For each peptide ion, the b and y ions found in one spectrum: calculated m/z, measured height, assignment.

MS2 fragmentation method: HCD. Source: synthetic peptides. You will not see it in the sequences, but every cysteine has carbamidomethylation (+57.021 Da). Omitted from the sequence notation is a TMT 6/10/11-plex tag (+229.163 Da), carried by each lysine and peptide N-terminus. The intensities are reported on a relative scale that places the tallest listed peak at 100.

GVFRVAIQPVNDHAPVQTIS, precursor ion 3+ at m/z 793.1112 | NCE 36
(106.050,2)[y1] (110.071,47)[Imm-H]
(219.134,8)[y2] (345.218,13)[b4^2+]
(394.753,29)[b5^2+] (430.271,96)[b6^2+]
(448.240,2)[y4] (486.813,46)[b7^2+]
(550.843,100)[b8^2+] (599.369,5)[b9^2+]
(644.361,7)[y6] (648.903,12)[b10^2+]
(689.430,8)[b4] (705.925,9)[b11^2+]
(715.398,2)[y7] (763.438,89)[b12^2+]
(788.498,17)[b5] (831.968,36)[b13^2+]
(852.457,2)[y8] (859.535,51)[b6]
(867.486,26)[b14^2+] (916.012,4)[b15^2+]
(965.547,4)[b16^2+] (972.619,28)[b7]
(1029.576,2)[b17^2+] (1100.678,27)[b8]
(1277.648,3)[y12] (1296.799,3)[b10]
(1410.842,2)[b11] (1525.869,7)[b12]

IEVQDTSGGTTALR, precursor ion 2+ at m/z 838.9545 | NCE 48
(175.119,96)[y1] (288.203,11)[y2]
(343.254,69)[b1] (359.240,13)[y3]
(460.288,7)[y4] (472.297,100)[b2]
(561.336,2)[y5] (571.365,28)[b3]
(618.357,2)[y6] (675.378,4)[y7]
(699.424,14)[b4] (762.410,5)[y8]
(814.451,21)[b5] (863.458,12)[y9]
(915.498,3)[b6] (978.485,2)[y10]
(1002.531,2)[b7] (1059.552,2)[b8]
(1106.544,1)[y11] (1116.573,1)[b9]
(1205.612,2)[y12]

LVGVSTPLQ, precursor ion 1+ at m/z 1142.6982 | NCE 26
(343.254,12)[b1] (357.213,7)[y3]
(442.323,15)[b2] (458.261,2)[y4]
(499.344,11)[b3] (598.413,37)[b4]
(685.445,30)[b5] (701.383,2)[y7]
(786.492,100)[b6] (883.545,1)[b7]
(996.629,22)[b8]